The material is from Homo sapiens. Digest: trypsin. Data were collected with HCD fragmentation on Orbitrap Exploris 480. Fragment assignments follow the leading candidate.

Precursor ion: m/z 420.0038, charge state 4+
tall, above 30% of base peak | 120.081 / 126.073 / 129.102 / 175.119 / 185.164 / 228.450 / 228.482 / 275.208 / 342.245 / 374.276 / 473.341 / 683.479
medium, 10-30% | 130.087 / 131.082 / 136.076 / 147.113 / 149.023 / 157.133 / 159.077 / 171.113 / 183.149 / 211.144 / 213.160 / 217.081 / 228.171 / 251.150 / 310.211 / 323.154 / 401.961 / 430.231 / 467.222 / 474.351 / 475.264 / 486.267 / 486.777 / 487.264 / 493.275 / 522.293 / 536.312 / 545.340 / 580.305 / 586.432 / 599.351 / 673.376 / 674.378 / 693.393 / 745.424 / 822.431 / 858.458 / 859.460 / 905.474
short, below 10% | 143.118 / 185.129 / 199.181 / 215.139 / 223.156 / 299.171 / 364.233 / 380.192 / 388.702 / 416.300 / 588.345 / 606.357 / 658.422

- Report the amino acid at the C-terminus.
  Lysine, symbol K.

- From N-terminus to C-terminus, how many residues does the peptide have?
  Peptide length = 15 residues.

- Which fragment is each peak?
  * 147.113 = y1 +K
* 275.208 = y2 +K
* 374.276 = y3 +V
* 473.341 = y4 +V
* 586.432 = y5 +L
* 683.479 = y6 +P
* 342.245 = y6++
* 159.077 = b2 +AS
* 129.102 = y1-H2O
* 130.087 = y1-NH3
* 131.082 = a2
* 310.211 = internal-PLV
* 364.233 = internal-LHL
* 380.192 = internal-ELH
* 467.222 = internal-SELH
* 493.275 = internal-ELHL

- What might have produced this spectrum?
  #1 ASELHLLETPLVVKK (99%)

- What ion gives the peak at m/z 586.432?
  What appears at m/z 586.432 is y5, namely the last 5 residues (LVVKK), charge 1+.

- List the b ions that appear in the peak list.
  b2.